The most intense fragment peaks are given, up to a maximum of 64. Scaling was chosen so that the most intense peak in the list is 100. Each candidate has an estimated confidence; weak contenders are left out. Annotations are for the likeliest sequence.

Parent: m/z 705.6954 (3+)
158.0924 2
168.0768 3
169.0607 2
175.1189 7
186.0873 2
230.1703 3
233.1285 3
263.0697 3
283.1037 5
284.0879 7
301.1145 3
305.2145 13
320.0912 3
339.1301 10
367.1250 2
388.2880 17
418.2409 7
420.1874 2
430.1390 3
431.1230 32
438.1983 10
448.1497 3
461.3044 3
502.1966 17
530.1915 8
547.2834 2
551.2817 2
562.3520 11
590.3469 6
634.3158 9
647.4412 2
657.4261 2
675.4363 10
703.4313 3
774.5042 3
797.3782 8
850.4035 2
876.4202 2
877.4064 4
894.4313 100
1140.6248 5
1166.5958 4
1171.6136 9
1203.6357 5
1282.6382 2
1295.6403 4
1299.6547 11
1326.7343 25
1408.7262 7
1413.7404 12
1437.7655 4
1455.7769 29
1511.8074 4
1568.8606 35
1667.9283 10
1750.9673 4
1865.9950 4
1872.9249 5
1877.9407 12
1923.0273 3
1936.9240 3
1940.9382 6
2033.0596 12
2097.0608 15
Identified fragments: 158.0924 -> a2 | 168.0768 -> b2-H2O | 169.0607 -> b2-NH3 | 175.1189 -> y1 | 186.0873 -> b2 | 263.0697 -> DM(ox) internal | 283.1037 -> b3-H2O | 284.0879 -> b3-NH3 | 301.1145 -> b3 | 305.2145 -> whole tag | 320.0912 -> GDM(ox) internal | 418.2409 -> y4 | 430.1390 -> b4-H2O | 431.1230 -> b4-NH3 | 448.1497 -> b4 | 530.1915 -> b5-NH3 | 547.2834 -> y5 | 562.3520 -> EK(tmtpro) internal | 634.3158 -> y6 | 657.4261 -> LEK(tmtpro)-H2O internal | 675.4363 -> LEK(tmtpro) internal | 774.5042 -> VLEK(tmtpro) internal | 797.3782 -> y7 | 876.4202 -> y8-H2O | 877.4064 -> y8-NH3 | 894.4313 -> y8 | 1203.6357 -> b8-H2O | 1326.7343 -> y9 | 1437.7655 -> y10-H2O | 1455.7769 -> y10 | 1568.8606 -> y11 | 1667.9283 -> y12 | 1750.9673 -> y13-CH4SO | 1865.9950 -> y14-CH4SO
Ranked matches:
* QGDM(ox)VLEK(tmtpro)PYSEATAR (prob. 0.99)
Modifications: oxidation on M4 and a TMTpro tag on K8 | Elemental formula: C84[13C]7H148N22[15N]2O31S | Intensity explained: 65% | Backbone bonds with an ion: 12 of 15 | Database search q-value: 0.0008 | Neutral mass: 2114.064 Da | Residues the ladder does not order: Q1-G2, A13-A15

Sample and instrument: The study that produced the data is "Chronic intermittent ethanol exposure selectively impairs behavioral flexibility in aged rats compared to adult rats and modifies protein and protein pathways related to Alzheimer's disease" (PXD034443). Taxonomy: Rattus norvegicus. Sample details: material: hippocampus; time: young adult (8 weeks old at start); tmt mix: ethanol gavage and water gavage rats; fraction: 11. Proteins were digested with trypsin. Instrument of acquisition: Q Exactive HF.